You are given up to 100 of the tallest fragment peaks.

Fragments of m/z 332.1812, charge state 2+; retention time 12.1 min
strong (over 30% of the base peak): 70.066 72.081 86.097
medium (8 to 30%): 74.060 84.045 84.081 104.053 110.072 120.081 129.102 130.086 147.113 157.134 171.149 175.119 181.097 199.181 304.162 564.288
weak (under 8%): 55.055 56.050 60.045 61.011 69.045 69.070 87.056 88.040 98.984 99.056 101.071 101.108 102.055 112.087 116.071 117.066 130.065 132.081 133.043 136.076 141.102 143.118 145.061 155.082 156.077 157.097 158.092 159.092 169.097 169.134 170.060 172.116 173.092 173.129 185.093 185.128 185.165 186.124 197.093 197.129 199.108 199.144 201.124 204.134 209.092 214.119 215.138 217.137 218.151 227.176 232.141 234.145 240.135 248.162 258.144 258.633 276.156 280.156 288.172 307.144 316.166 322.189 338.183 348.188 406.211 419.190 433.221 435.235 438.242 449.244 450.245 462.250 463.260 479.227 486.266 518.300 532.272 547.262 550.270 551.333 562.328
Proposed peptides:
  ALMGSGK: low
  AIMGSGK: very low
Observed mass: 662.348 Da
What each peak is for the leading candidate: 86.097 = imm L/I; 147.113 = y1; 84.081 = imm K-NH3; 129.102 = y1-H2O; 157.134 = a2; 104.053 = imm M; 130.086 = y1-NH3; 479.227 = y5; 185.128 = b2; 60.045 = imm S; 204.134 = y2; 316.166 = b3; 101.108 = imm K; 288.172 = a3; 186.124 = y2-H2O; 348.188 = y4

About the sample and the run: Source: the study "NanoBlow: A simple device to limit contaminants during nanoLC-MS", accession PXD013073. The sample was obtained from Mus musculus. The study tests a simple gas-curtain device (NanoBlow) that keeps contaminant ions out of the mass spectrometer inlet during nanoLC-MS. A mouse brain tryptic digest was injected repeatedly at two peptide loads to follow contaminant build-up and peptide identifications over many injections. Cleavage enzyme: trypsin. The spectra come from Q Exactive, and fragmentation was by HCD.